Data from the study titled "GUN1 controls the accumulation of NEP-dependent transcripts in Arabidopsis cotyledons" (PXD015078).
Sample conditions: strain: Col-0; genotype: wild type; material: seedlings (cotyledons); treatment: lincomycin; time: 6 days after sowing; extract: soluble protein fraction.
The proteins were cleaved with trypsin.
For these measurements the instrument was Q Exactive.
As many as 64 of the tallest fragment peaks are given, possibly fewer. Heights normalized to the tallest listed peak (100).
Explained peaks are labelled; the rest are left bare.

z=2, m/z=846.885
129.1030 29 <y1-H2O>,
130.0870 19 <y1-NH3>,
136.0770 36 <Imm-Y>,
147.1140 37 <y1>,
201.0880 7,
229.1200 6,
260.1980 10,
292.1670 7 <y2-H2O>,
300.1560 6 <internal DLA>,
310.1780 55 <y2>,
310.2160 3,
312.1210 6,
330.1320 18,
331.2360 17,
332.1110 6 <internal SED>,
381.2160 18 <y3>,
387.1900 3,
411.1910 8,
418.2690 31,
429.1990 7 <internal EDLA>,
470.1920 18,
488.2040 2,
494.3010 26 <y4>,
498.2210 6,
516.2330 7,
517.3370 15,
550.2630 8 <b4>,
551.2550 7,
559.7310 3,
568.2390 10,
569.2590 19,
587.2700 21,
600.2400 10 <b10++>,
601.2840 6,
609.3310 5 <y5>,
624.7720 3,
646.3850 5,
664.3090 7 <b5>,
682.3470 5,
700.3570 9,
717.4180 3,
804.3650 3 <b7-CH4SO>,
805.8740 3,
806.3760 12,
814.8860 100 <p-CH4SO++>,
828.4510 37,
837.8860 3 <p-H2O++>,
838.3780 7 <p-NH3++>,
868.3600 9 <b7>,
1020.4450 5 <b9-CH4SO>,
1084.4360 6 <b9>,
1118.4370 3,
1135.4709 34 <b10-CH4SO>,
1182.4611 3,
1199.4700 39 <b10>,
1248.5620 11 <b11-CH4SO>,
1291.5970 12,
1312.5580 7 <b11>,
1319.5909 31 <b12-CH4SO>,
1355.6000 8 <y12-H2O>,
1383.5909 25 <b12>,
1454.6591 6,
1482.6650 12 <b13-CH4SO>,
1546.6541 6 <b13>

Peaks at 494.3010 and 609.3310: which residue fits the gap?
Gap of 115.0300 observed, consistent with residue mass 115.0269 for aspartate (D).

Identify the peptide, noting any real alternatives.
RYTENGM(+15.99)SEDLAYK
Confidence in the match: 99%

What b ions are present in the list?
b4, b5, b7, b9, b10, b11, b12 and b13.

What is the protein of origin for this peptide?
Ketol-acid reductoisomerase, chloroplastic (At3g58610, Q05758), residues 331 to 344.